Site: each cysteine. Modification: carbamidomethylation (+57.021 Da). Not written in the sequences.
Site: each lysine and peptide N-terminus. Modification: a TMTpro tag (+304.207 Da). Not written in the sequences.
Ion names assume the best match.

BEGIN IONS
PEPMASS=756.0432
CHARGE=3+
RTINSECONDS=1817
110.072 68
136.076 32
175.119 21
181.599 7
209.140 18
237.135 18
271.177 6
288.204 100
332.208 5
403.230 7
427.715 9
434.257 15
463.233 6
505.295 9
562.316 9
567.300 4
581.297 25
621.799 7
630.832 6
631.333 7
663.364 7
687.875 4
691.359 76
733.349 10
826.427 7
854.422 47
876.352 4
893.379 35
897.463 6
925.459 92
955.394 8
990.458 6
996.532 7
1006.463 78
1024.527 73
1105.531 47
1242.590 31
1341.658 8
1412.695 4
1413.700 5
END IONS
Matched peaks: 288.204 (y2) | 925.459 (b6) | 1006.463 (y8) | 691.359 (b4) | 1024.527 (b7) | 110.072 (immonium H) | 1105.531 (y9) | 854.422 (b5) | 893.379 (y7) | 136.076 (immonium Y) | 1242.590 (y10) | 581.297 (b8++) | 175.119 (y1) | 209.140 (internal-VH-CO) | 237.135 (internal-VH) | 434.257 (b1) | 733.349 (y6) | 562.316 (b3) | 505.295 (b2) | 1341.658 (y11) | 826.427 (a5) | 621.799 (y10++) | 403.230 (y3) | 631.333 (b9++ 13C) | 996.532 (a7) | 663.364 (a4) | 630.832 (b9++) | 271.177 (y2-NH3) | 897.463 (a6) | 1413.700 (y12 13C) | 1412.695 (y12) | 876.352 (y7-NH3)
Rank 1: EAGEYAVHVLCNSEDIR
Reliability: 99%
Lower-ranked matches: none close
Theoretical neutral mass: 2265.1020 Da
Precursor mass error: +2.5 ppm
Share of listed intensity explained: 95%
Bond coverage: 14 of 16
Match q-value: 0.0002
Protein: Filamin-A (Flna, Q8BTM8)
Residues: 639-655
Organism: Mus musculus
Neutral mass: 2265.108 Da
Peptide ends: one end was not made by the enzyme

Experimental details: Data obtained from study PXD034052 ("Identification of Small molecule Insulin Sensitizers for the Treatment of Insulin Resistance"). Species sampled: Mus musculus. The study develops a luminescence-based high-throughput assay for GLUT4 translocation and identifies a small-molecule insulin sensitizer that acts through Unc119 proteins, independently of PPAR. Proteomics samples were TMTpro 16-plex labelled, pooled and fractionated, so each run holds a mix of conditions. Experimental condition: multiplex: pooled TMTpro-16plex channels of mixed experimental conditions. The proteins were cleaved with trypsin. Tandem mass spectra were obtained on Orbitrap Eclipse by means of HCD fragmentation.